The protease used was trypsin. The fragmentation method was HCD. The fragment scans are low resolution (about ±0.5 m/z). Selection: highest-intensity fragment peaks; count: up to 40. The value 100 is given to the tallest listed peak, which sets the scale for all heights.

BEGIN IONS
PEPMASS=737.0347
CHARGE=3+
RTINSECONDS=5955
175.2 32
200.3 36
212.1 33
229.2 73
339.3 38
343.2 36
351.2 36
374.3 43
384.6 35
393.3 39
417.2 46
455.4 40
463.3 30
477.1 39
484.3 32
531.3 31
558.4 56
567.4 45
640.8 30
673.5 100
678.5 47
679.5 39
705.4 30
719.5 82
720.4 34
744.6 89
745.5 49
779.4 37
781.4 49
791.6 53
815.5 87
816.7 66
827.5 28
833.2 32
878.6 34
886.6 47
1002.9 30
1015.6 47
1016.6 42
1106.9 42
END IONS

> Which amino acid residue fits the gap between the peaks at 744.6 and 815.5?
The difference is 70.9, which corresponds to alanine (A), residue mass 71.0.

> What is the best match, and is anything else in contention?
PGTQFFLSSGTAEAAADAIAQR, confident, 99%

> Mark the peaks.
175.2 -> y1, 374.3 -> y3, 558.4 -> y5, 673.5 -> y6, 744.6 -> y7, 815.5 -> y8, 886.6 -> y9, 1015.6 -> y10, 531.3 -> b5, 678.5 -> b6, 791.6 -> b7, 878.6 -> b8, 745.5 -> y7 M+1